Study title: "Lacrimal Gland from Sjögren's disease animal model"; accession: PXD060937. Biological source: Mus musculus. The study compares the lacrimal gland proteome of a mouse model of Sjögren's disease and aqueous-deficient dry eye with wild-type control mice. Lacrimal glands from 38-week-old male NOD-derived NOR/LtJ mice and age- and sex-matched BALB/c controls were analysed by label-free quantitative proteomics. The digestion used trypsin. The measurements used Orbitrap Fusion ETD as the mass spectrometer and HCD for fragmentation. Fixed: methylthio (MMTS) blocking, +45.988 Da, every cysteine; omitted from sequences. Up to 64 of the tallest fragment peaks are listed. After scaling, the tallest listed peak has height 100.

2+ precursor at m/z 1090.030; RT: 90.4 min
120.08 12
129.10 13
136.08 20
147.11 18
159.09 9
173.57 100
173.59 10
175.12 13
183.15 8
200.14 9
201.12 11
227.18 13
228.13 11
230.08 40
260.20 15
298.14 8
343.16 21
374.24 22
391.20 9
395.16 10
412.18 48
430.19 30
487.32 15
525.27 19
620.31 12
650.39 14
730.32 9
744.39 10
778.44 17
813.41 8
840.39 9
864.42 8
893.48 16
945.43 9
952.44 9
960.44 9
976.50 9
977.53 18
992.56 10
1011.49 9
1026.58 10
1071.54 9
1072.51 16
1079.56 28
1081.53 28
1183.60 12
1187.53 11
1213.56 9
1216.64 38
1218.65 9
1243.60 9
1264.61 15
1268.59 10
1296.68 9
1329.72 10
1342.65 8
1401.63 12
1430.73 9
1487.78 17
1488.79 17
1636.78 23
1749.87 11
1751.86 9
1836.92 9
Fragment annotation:
m/z 129.10: y1-H2O
m/z 136.08: imm Y
m/z 147.11: y1
m/z 200.14: LN-CO internal
m/z 201.12: LS internal
m/z 228.13: LN internal
m/z 230.08: b2
m/z 260.20: y2
m/z 343.16: b3
m/z 374.24: y3
m/z 391.20: YLN internal
m/z 412.18: b4-H2O
m/z 430.19: b4
m/z 487.32: y4
m/z 525.27: b5-H2O
m/z 650.39: y5
m/z 744.39: y13++
m/z 778.44: y6
m/z 893.48: y7
m/z 945.43: b9-H2O
m/z 960.44: b17++
m/z 992.56: y8
m/z 1079.56: y9
m/z 1081.53: prec-NH3++
m/z 1187.53: b11
m/z 1216.64: y10
m/z 1268.59: b12-H2O
m/z 1329.72: y11
m/z 1401.63: b13
m/z 1487.78: y13
m/z 1488.79: y13 M+1
m/z 1636.78: y14
m/z 1749.87: y15
m/z 1836.92: y16
Best candidate: NDLSICGTLHSVDQYLNIK
ID confidence: 0.99
Could also be: none
Matched intensity: 60%; Bond coverage: 16 of 18; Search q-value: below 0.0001; Source protein: U6 snRNA-associated Sm-like protein LSm2 (Lsm2, O35900); Location: 21-39; Stretches of unproven order: N1-D2, G7-T8